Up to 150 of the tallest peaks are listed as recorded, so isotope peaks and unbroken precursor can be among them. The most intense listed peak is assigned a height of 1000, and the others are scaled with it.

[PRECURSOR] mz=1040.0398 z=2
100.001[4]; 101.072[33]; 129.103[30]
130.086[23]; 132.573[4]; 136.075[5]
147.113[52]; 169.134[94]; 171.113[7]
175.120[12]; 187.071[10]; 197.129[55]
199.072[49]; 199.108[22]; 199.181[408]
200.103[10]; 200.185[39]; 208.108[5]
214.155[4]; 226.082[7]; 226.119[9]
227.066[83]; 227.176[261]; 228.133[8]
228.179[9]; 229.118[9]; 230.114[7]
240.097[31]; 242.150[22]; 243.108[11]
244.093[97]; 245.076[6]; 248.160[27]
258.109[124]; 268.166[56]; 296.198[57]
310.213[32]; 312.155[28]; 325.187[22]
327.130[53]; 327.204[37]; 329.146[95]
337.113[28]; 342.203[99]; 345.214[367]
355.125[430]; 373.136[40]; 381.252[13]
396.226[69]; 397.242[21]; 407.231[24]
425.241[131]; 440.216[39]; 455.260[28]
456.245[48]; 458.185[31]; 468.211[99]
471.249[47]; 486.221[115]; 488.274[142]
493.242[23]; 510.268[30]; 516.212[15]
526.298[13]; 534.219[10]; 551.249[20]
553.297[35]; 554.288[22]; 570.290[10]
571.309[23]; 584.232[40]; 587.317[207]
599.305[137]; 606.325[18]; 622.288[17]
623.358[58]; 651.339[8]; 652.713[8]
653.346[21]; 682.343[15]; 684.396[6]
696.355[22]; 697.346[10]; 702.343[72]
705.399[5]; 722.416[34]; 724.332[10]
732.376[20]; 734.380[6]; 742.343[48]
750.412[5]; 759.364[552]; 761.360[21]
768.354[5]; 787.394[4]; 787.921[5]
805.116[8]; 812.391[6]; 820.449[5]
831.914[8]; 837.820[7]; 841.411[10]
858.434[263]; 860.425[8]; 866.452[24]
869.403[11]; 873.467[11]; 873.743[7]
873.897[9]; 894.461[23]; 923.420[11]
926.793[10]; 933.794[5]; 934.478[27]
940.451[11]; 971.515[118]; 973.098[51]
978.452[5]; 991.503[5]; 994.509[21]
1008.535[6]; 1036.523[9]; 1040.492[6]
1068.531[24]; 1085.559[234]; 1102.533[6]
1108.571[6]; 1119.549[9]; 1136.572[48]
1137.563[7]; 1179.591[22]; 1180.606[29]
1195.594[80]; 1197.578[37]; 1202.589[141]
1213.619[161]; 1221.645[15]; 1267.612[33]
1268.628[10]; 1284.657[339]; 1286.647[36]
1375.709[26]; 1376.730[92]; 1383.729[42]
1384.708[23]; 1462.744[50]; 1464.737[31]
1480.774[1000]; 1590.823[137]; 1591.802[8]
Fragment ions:
147.11  y1 +K
248.16  y2 +T
345.21  y3 +P
587.32  y5 +NQ
702.34  y6 +D
759.36  y7 +G
858.43  y8 +V
971.52  y9 +L
1085.56  y10 +N
1213.62  y11 +Q
1284.66  y12 +A
1383.73  y13 +V
1480.77  y14 +P
227.18  b2 +LI
342.20  b3 +S(fo)
471.25  b4 +E
599.31  b5 +Q
696.36  b6 +P
1108.57  b10
1221.65  b11 +L
129.10  y1-H2O
130.09  y1-NH3
327.20  y3-H2O
455.26  y4-H2O
456.25  y4-NH3
570.29  y5-NH3
742.34  y7-NH3
841.41  y8-NH3
1068.53  y10-NH3
732.38  y14-NH3^2
1590.82  y15-H2O
1591.80  y15-NH3
199.18  a2
571.31  a5
169.13  PV-CO internal
171.11  VA internal
197.13  PV internal
199.11  PT internal
200.10  AQ internal
226.12  QP internal
227.07  S(fo)E-H2O internal
228.13  NL internal
229.12  IS(fo) internal
230.11  EQ-CO internal
240.10  EQ-H2O internal
243.11  QN internal
245.08  S(fo)E internal
258.11  EQ internal
268.17  PVA internal
325.19  QPV internal
355.13  S(fo)EQ-H2O internal
373.14  S(fo)EQ internal
396.23  QPVA internal
486.22  IS(fo)EQ internal
510.27  PVAQN internal
101.07  imm. Q
200.19  a2 M+1
228.18  b2 M+1
Assignment: LIS(fo)EQPVAQNLVGDNQPTK
Chance of being right: 70%
Competing matches: (fo)-LISEQPVAQNLVGDNQPTK - 15%
These differ only in where the modification sits.
Source protein: Variant surface glycoprotein MITAT 1.2 (P26332)
Location: 341-359
Observed mass: 2078.065 Da

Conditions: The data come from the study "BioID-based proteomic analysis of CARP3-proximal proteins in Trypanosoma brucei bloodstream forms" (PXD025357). Species sampled: Trypanosoma brucei. Recorded for this sample: material: cells; time: bloodstream form. enzyme=trypsin. Spectra were acquired on Q Exactive. Peaks come from MaxQuant's processed lists, in which most multiply charged fragments are given as 1+.